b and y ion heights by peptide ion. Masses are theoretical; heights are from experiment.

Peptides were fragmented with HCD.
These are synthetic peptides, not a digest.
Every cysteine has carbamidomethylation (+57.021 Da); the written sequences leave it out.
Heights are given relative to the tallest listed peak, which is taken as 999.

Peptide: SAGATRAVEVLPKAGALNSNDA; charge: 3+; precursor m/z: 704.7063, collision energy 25
Masse 159.076 Int. 180 <b(2)> | Masse 205.082 Int. 340 <y(2)> | Masse 216.098 Int. 30 <b(3)> | Masse 287.135 Int. 30 <b(4)> |
Masse 308.164 Int. 20 <b(7)^2> | Masse 319.125 Int. 130 <y(3)> | Masse 357.698 Int. 30 <b(8)^2> | Masse 406.157 Int. 120 <y(4)> |
Masse 422.220 Int. 310 <b(9)^2> | Masse 471.754 Int. 659 <b(10)^2> | Masse 520.200 Int. 80 <y(5)> | Masse 528.296 Int. 240 <b(11)^2> |
Masse 529.267 Int. 230 <y(11)^2> | Masse 576.822 Int. 20 <b(12)^2> | Masse 585.809 Int. 40 <y(12)^2> | Masse 615.321 Int. 40 <b(7)> |
Masse 633.284 Int. 30 <y(6)> | Masse 635.344 Int. 20 <y(13)^2> | Masse 676.388 Int. 70 <b(14)^2> | Masse 714.389 Int. 110 <b(8)> |
Masse 740.418 Int. 150 <b(16)^2> | Masse 796.960 Int. 150 <b(17)^2> | Masse 843.432 Int. 460 <b(9)> | Masse 853.981 Int. 490 <b(18)^2> |
Masse 897.497 Int. 210 <b(19)^2> | Masse 942.500 Int. 989 <b(10)> | Masse 954.518 Int. 320 <b(20)^2> | Masse 960.474 Int. 40 <y(10)> |
Masse 977.521 Int. 80 <y(20)^2> | Masse 1012.032 Int. 50 <b(21)^2> | Masse 1013.040 Int. 50 <y(21)^2> | Masse 1055.584 Int. 999 <b(11)> |
Masse 1057.527 Int. 509 <y(11)> | Masse 1152.637 Int. 20 <b(12)> | Masse 1170.611 Int. 20 <y(12)>

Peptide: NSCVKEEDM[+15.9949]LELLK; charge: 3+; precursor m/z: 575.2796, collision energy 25
Masse 147.113 Int. 173 <y(1)> | Masse 202.082 Int. 266 <b(2)> | Masse 260.197 Int. 93 <y(2)> | Masse 362.113 Int. 80 <b(3)> |
Masse 373.281 Int. 93 <y(3)> | Masse 381.725 Int. 53 <y(6)^2> | Masse 424.184 Int. 13 <b(7)^2> | Masse 439.239 Int. 67 <y(7)^2> |
Masse 461.181 Int. 13 <b(4)> | Masse 481.698 Int. 13 <b(8)^2> | Masse 502.324 Int. 120 <y(4)> | Masse 555.216 Int. 40 <b(9)^2> |
Masse 568.281 Int. 13 <y(9)^2> | Masse 611.758 Int. 27 <b(10)^2> | Masse 615.408 Int. 160 <y(5)> | Masse 632.329 Int. 280 <y(10)^2> |
Masse 676.279 Int. 27 <b(11)^2> | Masse 681.863 Int. 493 <y(11)^2> | Masse 718.319 Int. 27 <b(6)> | Masse 732.821 Int. 13 <b(12)^2> |
Masse 761.878 Int. 999 <y(12)^2> | Masse 762.443 Int. 67 <y(6)> | Masse 805.394 Int. 440 <y(13)^2> | Masse 847.361 Int. 27 <b(7)> |
Masse 877.470 Int. 67 <y(7)> | Masse 962.388 Int. 13 <b(8)> | Masse 1006.513 Int. 27 <y(8)> | Masse 1135.555 Int. 53 <y(9)>

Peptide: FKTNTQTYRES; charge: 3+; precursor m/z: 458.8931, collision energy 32
Masse 106.050 Int. 70 <y(1)> | Masse 276.171 Int. 150 <b(2)> | Masse 296.658 Int. 80 <b(5)^2> | Masse 377.218 Int. 40 <b(3)> |
Masse 391.194 Int. 190 <y(3)> | Masse 491.261 Int. 50 <b(4)> | Masse 554.257 Int. 529 <y(4)> | Masse 614.302 Int. 70 <y(10)^2> |
Masse 655.305 Int. 999 <y(5)> | Masse 783.363 Int. 110 <y(6)>

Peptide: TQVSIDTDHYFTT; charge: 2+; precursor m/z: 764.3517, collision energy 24
Masse 120.066 Int. 20 <y(1)> | Masse 221.113 Int. 140 <y(2)> | Masse 230.114 Int. 999 <b(2)> | Masse 329.182 Int. 280 <b(3)> |
Masse 368.182 Int. 10 <y(3)> | Masse 416.214 Int. 60 <b(4)> | Masse 529.298 Int. 10 <b(5)> | Masse 580.765 Int. 20 <b(10)^2> |
Masse 644.325 Int. 10 <b(6)> | Masse 649.799 Int. 10 <y(11)^2> | Masse 654.299 Int. 30 <b(11)^2> | Masse 668.304 Int. 20 <y(5)> |
Masse 704.823 Int. 70 <b(12)^2> | Masse 713.828 Int. 10 <y(12)^2> | Masse 783.331 Int. 20 <y(6)> | Masse 884.378 Int. 30 <y(7)> |
Masse 999.405 Int. 110 <y(8)> | Masse 1112.490 Int. 50 <y(9)> | Masse 1160.522 Int. 20 <b(10)> | Masse 1199.521 Int. 230 <y(10)> |
Masse 1298.590 Int. 240 <y(11)> | Masse 1307.590 Int. 70 <b(11)>

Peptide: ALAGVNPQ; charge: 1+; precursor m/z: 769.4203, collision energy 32
Masse 147.076 Int. 110 <y(1)> | Masse 185.128 Int. 40 <b(2)> | Masse 244.129 Int. 999 <y(2)> | Masse 256.166 Int. 50 <b(3)> |
Masse 313.187 Int. 140 <b(4)> | Masse 358.172 Int. 230 <y(3)> | Masse 412.255 Int. 100 <b(5)> | Masse 526.298 Int. 80 <b(6)>

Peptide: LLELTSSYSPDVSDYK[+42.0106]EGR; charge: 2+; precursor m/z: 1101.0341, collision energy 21
Masse 175.119 Int. 20 <y(1)> | Masse 227.175 Int. 40 <b(2)> | Masse 232.140 Int. 70 <y(2)> | Masse 356.218 Int. 160 <b(3)> |
Masse 361.183 Int. 60 <y(3)> | Masse 469.302 Int. 70 <b(4)> | Masse 531.289 Int. 80 <y(4)> | Masse 570.350 Int. 130 <b(5)> |
Masse 657.382 Int. 60 <b(6)> | Masse 694.352 Int. 80 <y(5)> | Masse 744.414 Int. 80 <b(7)> | Masse 809.379 Int. 70 <y(6)> |
Masse 816.363 Int. 10 <y(14)^2> | Masse 866.887 Int. 50 <y(15)^2> | Masse 896.411 Int. 310 <y(7)> | Masse 907.477 Int. 160 <b(8)> |
Masse 923.429 Int. 140 <y(16)^2> | Masse 987.950 Int. 100 <y(17)^2> | Masse 994.509 Int. 260 <b(9)> | Masse 995.479 Int. 90 <y(8)> |
Masse 1091.562 Int. 90 <b(10)> | Masse 1110.506 Int. 40 <y(9)> | Masse 1206.589 Int. 10 <b(11)> | Masse 1207.559 Int. 999 <y(10)> |
Masse 1294.591 Int. 839 <y(11)> | Masse 1305.657 Int. 80 <b(12)> | Masse 1392.689 Int. 10 <b(13)> | Masse 1457.654 Int. 290 <y(12)> |
Masse 1507.716 Int. 10 <b(14)> | Masse 1544.686 Int. 180 <y(13)> | Masse 1631.718 Int. 220 <y(14)> | Masse 1732.766 Int. 120 <y(15)> |
Masse 1840.885 Int. 20 <b(16)>

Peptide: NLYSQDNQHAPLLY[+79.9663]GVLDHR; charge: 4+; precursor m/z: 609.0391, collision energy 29
Masse 175.119 Int. 70 <y(1)> | Masse 228.134 Int. 609 <b(2)> | Masse 270.648 Int. 70 <y(4)^2> | Masse 312.178 Int. 999 <y(2)> |
Masse 391.198 Int. 270 <b(3)> | Masse 427.205 Int. 250 <y(3)> | Masse 470.208 Int. 140 <y(7)^2> | Masse 526.750 Int. 250 <y(8)^2> |
Masse 540.289 Int. 529 <y(4)> | Masse 571.614 Int. 60 <y(14)^3> | Masse 583.292 Int. 80 <y(9)^2> | Masse 609.956 Int. 60 <y(15)^3> |
Masse 631.818 Int. 629 <y(10)^2> | Masse 639.357 Int. 50 <y(5)> | Masse 652.642 Int. 50 <y(16)^3> | Masse 667.337 Int. 180 <y(11)^2> |
Masse 681.653 Int. 619 <y(17)^3> | Masse 696.379 Int. 420 <y(6)> | Masse 735.866 Int. 140 <y(12)^2> | Masse 736.007 Int. 909 <y(18)^3> |
Masse 856.917 Int. 220 <y(14)^2> | Masse 914.431 Int. 280 <y(15)^2> | Masse 939.408 Int. 529 <y(7)> | Masse 978.460 Int. 50 <y(16)^2> |
Masse 1021.976 Int. 260 <y(17)^2> | Masse 1052.492 Int. 180 <y(8)> | Masse 1165.577 Int. 60 <y(9)> | Masse 1262.629 Int. 240 <y(10)>

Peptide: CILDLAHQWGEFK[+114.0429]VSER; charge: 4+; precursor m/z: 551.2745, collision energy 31
Masse 175.119 Int. 110 <y(1)> | Masse 245.635 Int. 10 <y(4)^2> | Masse 274.122 Int. 290 <b(2)> | Masse 304.162 Int. 60 <y(2)> |
Masse 366.704 Int. 110 <y(5)^2> | Masse 387.206 Int. 50 <b(3)> | Masse 391.194 Int. 689 <y(3)> | Masse 412.210 Int. 30 <b(7)^2> |
Masse 440.238 Int. 190 <y(6)^2> | Masse 476.239 Int. 30 <b(8)^2> | Masse 490.262 Int. 999 <y(4)> | Masse 502.233 Int. 80 <b(4)> |
Masse 506.248 Int. 20 <y(11)^3> | Masse 529.927 Int. 50 <y(12)^3> | Masse 567.622 Int. 60 <y(13)^3> | Masse 569.279 Int. 40 <b(9)^2> |
Masse 597.790 Int. 80 <b(10)^2> | Masse 605.964 Int. 310 <y(14)^3> | Masse 615.317 Int. 20 <b(5)> | Masse 626.309 Int. 30 <y(9)^2> |
Masse 643.659 Int. 250 <y(15)^3> | Masse 662.311 Int. 130 <b(11)^2> | Masse 681.353 Int. 60 <y(16)^3> | Masse 686.354 Int. 30 <b(6)> |
Masse 732.400 Int. 140 <y(5)> | Masse 735.845 Int. 40 <b(12)^2> | Masse 758.868 Int. 100 <y(11)^2> | Masse 794.387 Int. 80 <y(12)^2> |
Masse 823.413 Int. 20 <b(7)> | Masse 850.929 Int. 70 <y(13)^2> | Masse 879.468 Int. 80 <y(6)> | Masse 908.442 Int. 150 <y(14)^2> |
Masse 951.472 Int. 40 <b(8)> | Masse 1065.532 Int. 40 <y(8)> | Masse 1137.551 Int. 20 <b(9)> | Masse 1323.615 Int. 60 <b(11)>

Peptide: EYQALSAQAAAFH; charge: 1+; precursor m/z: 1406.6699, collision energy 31
Masse 156.077 Int. 999 <y(1)> | Masse 303.145 Int. 739 <y(2)> | Masse 374.182 Int. 639 <y(3)> | Masse 421.172 Int. 549 <b(3)> |
Masse 445.219 Int. 759 <y(4)> | Masse 492.209 Int. 989 <b(4)> | Masse 516.257 Int. 919 <y(5)> | Masse 605.293 Int. 669 <b(5)> |
Masse 644.315 Int. 549 <y(6)> | Masse 692.325 Int. 390 <b(6)> | Masse 715.352 Int. 509 <y(7)> | Masse 763.362 Int. 190 <b(7)> |
Masse 802.384 Int. 699 <y(8)> | Masse 891.421 Int. 290 <b(8)> | Masse 915.468 Int. 200 <y(9)> | Masse 962.458 Int. 589 <b(9)> |
Masse 986.505 Int. 300 <y(10)> | Masse 1033.495 Int. 350 <b(10)> | Masse 1104.532 Int. 250 <b(11)>

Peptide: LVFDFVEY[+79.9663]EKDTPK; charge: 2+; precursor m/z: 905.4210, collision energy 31
Masse 147.113 Int. 140 <y(1)> | Masse 213.160 Int. 579 <b(2)> | Masse 244.166 Int. 500 <y(2)> | Masse 345.213 Int. 190 <y(3)> |
Masse 475.255 Int. 180 <b(4)> | Masse 594.763 Int. 140 <y(9)^2> | Masse 725.811 Int. 200 <y(11)^2> | Masse 799.345 Int. 799 <y(12)^2> |
Masse 848.879 Int. 130 <y(13)^2> | Masse 960.407 Int. 180 <y(7)> | Masse 1089.450 Int. 999 <y(8)> | Masse 1188.518 Int. 719 <y(9)> |
Masse 1335.587 Int. 210 <y(10)> | Masse 1450.614 Int. 220 <y(11)>